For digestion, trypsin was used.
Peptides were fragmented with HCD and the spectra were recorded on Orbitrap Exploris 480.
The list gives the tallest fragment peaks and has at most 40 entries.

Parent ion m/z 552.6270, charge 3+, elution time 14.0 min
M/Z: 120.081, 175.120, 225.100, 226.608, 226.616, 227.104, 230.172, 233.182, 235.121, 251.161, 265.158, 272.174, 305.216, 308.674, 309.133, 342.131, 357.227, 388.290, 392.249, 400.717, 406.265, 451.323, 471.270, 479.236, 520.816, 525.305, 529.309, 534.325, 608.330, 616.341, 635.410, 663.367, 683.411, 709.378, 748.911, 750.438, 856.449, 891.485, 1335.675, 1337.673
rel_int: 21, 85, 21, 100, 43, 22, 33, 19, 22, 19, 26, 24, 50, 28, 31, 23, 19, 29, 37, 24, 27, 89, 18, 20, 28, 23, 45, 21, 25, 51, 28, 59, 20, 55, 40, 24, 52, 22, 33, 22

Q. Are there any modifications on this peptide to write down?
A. Yes, namely a TMTpro tag on the N-terminus, oxidation on M7 and a TMTpro tag on K9.

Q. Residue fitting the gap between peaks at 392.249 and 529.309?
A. gap=137.060; residue=histidine (H); residue mass=137.059

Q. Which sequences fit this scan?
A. [TMTpro]-SHSPEDM[Oxidation]TK[TMTpro]
Estimated probability: 99%
Next best: none close

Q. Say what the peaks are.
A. b2 2+ = 265.158, cleaved tag = 305.216, b3 2+ = 308.674, internal-PED = 342.131, b1 = 392.249, y1 = 451.323, b6 2+ = 479.236, b2 = 529.309, b3 = 616.341, y3-CH4SO = 635.410, y4-CH4SO = 750.438